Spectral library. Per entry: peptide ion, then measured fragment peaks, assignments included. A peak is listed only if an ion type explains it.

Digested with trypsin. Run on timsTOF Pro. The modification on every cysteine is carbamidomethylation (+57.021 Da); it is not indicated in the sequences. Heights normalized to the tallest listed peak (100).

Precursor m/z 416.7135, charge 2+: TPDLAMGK
300.1556 84 int. DLA
314.1344 18 b3
326.1686 91 int. PDL
335.1740 85 y3
366.1870 21 y7++
397.2065 52 int. PDLA
406.2084 100 y4
408.2064 50 precursor-NH3++
409.2032 12 b4-H2O
427.2153 15 b4
519.2971 45 y5
634.3202 99 y6
731.3737 41 y7
Confidence: probable

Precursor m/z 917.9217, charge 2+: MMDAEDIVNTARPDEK
431.1381 1 b4-H2O
488.2334 2 y4
693.2205 4 b6
729.3569 4 y13++
786.8792 1 y14++
816.4184 1 y7
909.4104 3 precursor-NH3++
930.4603 4 y8
1029.5287 3 y9
1457.7214 4 y13
1834.8284 100 precursor
Confidence: secure

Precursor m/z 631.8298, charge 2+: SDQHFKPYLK
260.1959 5 y2
374.2038 14 int. PYL
413.2309 7 int. HFK
423.2646 7 y3
440.1870 28 a4
466.7704 20 y7++
468.1820 36 b4
502.2383 7 b8++
520.3113 45 y4
522.2906 6 y8-NH3++
530.8021 7 y8++
549.7752 10 b9-H2O++
579.8083 10 y9-NH3++
587.2537 20 a5
588.3134 7 y9++
588.8149 11 y9++ 13C
615.2481 30 b5
623.3212 7 precursor-NH3++
648.4106 37 y5
795.4831 33 y6
840.3864 6 b7
1003.4646 7 b8
1116.5403 9 b9
1262.6499 100 precursor
Confidence: secure